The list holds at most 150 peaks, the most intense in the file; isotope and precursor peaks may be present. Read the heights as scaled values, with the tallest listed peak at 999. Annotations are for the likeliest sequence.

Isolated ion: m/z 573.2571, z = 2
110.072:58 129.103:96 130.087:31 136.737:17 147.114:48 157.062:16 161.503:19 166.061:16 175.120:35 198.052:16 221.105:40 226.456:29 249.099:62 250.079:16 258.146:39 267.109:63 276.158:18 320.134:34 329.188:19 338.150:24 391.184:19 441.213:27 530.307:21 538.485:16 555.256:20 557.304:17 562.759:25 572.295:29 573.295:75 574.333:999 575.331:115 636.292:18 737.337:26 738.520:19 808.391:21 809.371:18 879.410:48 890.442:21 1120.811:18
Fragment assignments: immonium H (110.072), y1-H2O (129.103), y1-NH3 (130.087), y1 (147.114), b2-H2O (249.099), y2-H2O (258.146), b2 (267.109), y2 (276.158), b3-H2O (320.134), b3 (338.150), y3 (391.184), y6 (636.292), y7 (737.337), y9 (879.410)
Call: EHAATTSGDEK
Assignment confidence: 0.99
PTMs: none; Molecular formula: C45H72N14O21; Mass error: +0.0 ppm

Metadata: Cleaved with trypsin. MS/MS fragmentation: HCD.